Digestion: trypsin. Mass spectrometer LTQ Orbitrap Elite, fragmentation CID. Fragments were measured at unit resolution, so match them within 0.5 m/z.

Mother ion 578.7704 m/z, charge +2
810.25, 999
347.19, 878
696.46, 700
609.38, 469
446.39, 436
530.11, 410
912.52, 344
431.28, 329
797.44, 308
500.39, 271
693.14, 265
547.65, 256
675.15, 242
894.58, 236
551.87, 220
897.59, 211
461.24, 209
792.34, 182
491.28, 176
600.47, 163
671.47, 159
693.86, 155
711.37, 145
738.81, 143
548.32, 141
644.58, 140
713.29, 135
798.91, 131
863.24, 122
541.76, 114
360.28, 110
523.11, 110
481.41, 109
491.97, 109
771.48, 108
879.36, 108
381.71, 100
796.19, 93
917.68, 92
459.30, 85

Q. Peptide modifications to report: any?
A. Yes. The peptide carries the following: formylation on the N-terminus.

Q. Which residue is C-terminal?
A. Lysine, written K.

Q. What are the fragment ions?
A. y3 +SLK = 347.19; y4 +V = 446.39; y5 +Y = 609.38; y6 +S = 696.46; y7 +T = 797.44; y8 +D = 912.52; y9^2 +S = 500.39; b3 +[Formyl]-ESD = 360.28; b4 +T = 461.24; b5 +S = 548.32; b6 +Y = 711.37; b7 +V = 810.25; b8 +S = 897.59; b7-18 = 792.34; b8-18 = 879.36

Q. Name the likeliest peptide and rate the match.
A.
#1 [Formyl]-ESDTSYVSLK: fairly confident

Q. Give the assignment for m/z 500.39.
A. The peak at m/z 500.39 is assigned to y9^2, which represents the last 9 residues (SDTSYVSLK), charge 2+.